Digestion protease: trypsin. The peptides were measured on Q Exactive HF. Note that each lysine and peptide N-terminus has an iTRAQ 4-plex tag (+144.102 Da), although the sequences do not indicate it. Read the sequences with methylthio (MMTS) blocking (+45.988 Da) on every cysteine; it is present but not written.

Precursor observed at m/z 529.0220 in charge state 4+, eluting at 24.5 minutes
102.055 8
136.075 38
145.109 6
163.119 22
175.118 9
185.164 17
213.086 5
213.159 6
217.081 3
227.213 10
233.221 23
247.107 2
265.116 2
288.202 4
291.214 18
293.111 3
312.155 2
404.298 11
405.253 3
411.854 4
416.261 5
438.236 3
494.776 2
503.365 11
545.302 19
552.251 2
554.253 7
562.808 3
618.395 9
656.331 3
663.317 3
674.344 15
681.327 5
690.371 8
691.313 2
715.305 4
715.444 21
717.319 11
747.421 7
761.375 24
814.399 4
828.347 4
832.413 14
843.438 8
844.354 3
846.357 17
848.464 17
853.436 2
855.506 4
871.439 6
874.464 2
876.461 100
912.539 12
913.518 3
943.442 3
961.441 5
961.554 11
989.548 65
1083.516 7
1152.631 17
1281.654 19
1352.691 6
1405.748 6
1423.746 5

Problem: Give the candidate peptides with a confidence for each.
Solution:
  SKGEGEIYEASEEQIR | 0.99

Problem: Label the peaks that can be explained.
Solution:
- imm E, 102.055
- imm Y, 136.075
- cleaved tag, 145.109
- y1, 175.118
- int(SE), 217.081
- int(YE-CO), 265.116
- y2, 288.202
- int(YE), 293.111
- y3, 416.261
- y4, 545.302
- y9-NH3^2, 554.253
- y5-H2O, 656.331
- y5, 674.344
- b5, 747.421
- y6, 761.375
- y7-H2O, 814.399
- y7, 832.413
- a6, 848.464
- b6, 876.461
- y8-H2O, 943.442
- a7, 961.554
- b7, 989.548
- b9, 1281.654
- b10, 1352.691

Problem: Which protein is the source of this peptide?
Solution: Cupin type-1 domain-containing protein (TRITD_5Av1G217150, A0A9R0U0V3, Triticum turgidum), residues 256 to 271; it is shared, with other genes numbering 1.

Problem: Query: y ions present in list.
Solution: y1, y2, y3, y4, y5, y6 and y7.

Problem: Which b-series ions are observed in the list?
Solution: b5, b6, b7, b9 and b10.

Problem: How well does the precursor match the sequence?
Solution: The expected m/z is 529.0217, making the error +0.5 ppm.